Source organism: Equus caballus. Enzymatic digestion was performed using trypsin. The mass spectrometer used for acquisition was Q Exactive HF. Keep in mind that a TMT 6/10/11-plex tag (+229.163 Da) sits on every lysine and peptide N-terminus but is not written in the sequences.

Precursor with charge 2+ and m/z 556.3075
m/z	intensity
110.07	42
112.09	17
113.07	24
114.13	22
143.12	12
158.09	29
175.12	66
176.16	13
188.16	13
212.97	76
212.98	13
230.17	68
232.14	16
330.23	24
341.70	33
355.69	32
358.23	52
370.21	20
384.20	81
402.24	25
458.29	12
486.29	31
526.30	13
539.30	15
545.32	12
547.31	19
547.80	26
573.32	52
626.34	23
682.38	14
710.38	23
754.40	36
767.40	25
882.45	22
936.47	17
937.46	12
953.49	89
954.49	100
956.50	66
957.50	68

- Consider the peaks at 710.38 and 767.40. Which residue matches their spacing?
  Here the gap is 57.02, a match for glycine (G) with its residue mass of 57.02.

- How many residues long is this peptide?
  8 residues.

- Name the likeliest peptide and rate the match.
  QQSHGLGR
Estimated probability: 99%

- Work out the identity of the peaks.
  110.07 -> imm(H), 112.09 -> imm(R-NH3), 158.09 -> y1-NH3+, 175.12 -> y1+, 230.17 -> intact tag, 232.14 -> y2+, 330.23 -> a1+, 355.69 -> b4++, 358.23 -> b1+, 384.20 -> b5++, 402.24 -> y4+, 458.29 -> a2+, 486.29 -> b2+, 539.30 -> y5+, 545.32 -> a3+, 547.31 -> precursor-H2O++, 547.80 -> precursor-NH3++, 573.32 -> b3+, 626.34 -> y6+, 682.38 -> a4+, 710.38 -> b4+, 754.40 -> y7+, 767.40 -> b5+